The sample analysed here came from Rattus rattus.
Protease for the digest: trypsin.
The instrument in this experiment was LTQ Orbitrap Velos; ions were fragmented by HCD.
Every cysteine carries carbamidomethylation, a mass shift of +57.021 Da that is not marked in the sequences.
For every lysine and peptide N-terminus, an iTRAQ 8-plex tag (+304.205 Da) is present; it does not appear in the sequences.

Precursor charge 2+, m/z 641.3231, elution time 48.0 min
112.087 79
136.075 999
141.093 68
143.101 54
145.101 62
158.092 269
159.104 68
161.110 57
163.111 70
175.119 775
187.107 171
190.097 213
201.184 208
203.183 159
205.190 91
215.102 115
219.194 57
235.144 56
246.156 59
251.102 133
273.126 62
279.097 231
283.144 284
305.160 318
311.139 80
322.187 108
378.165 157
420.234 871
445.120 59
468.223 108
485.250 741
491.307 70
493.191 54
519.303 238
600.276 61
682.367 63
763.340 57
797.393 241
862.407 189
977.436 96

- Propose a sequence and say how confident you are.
  DVYDYFR
Probability correct: 0.99

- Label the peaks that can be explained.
  112.087 is imm R-NH3, 136.075 is imm Y, 158.092 is y1-NH3, 175.119 is y1, 251.102 is internal YD-CO, 279.097 is internal YD, 283.144 is internal YF-CO, 305.160 is y2-NH3, 311.139 is internal YF, 322.187 is y2, 378.165 is internal VYD, 420.234 is b1, 468.223 is y3-NH3, 485.250 is y3, 491.307 is a2, 519.303 is b2, 600.276 is y4, 682.367 is b3, 763.340 is y5, 797.393 is b4, 862.407 is y6

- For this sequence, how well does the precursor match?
  The calculated value is m/z 641.3245, and the resulting error is -2.2 ppm.

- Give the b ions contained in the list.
  b1, b2, b3 and b4.